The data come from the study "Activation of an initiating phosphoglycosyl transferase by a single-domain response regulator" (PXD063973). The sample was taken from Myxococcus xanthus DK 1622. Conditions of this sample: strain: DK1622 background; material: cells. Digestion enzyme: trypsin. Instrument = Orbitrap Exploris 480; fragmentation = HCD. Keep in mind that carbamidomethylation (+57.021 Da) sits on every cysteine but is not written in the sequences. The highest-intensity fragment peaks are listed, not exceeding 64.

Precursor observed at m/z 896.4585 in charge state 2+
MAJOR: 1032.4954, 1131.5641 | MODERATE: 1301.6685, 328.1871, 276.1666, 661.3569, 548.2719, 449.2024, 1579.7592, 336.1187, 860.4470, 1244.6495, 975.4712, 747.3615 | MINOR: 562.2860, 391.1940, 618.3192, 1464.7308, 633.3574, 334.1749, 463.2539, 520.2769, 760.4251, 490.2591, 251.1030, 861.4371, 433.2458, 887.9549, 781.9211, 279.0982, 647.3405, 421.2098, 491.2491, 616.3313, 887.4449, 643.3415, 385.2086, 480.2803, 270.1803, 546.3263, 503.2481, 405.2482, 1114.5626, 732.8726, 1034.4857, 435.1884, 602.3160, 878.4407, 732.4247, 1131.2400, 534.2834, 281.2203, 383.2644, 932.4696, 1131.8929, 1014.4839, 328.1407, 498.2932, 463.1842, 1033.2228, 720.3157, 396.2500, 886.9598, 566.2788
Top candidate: LVDYGLVGDIEQVDTR
Assignment confidence: firm, 99%
Calculated mass: 1790.9050 Da | Mass error: -1.4 ppm | Share of listed intensity explained: 89% | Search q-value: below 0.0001 | Source protein: Acetylglutamate kinase (argB, Q1D264) | Protein's organism: Myxococcus xanthus | Measured neutral mass: 1790.902 Da | Residues the ladder does not order: L1-V2, T15-R16
Interpreted peaks:
y9	1032.4954
y10	1131.5641
y12	1301.6685
b3	328.1871
y2	276.1666
b6	661.3569
b5	548.2719
int DYGL	449.2024
y14	1579.7592
int DYG	336.1187
y7	860.4470
y11	1244.6495
y8	975.4712
y6	747.3615
y3	391.1940
y5	618.3192
y13	1464.7308
a6	633.3574
int YGL	334.1749
a4	463.2539
a5	520.2769
b7	760.4251
y4	490.2591
int DY-CO	251.1030
int YGLV	433.2458
parent-NH3 2+	887.9549
int DY	279.0982
b4	491.2491
parent-H2O 2+	887.4449
b6-H2O	643.3415
int LVGD	385.2086
int GLV	270.1803
y13 2+	732.8726
int VDYG	435.1884
a7	732.4247
b9	932.4696
y9-H2O	1014.4839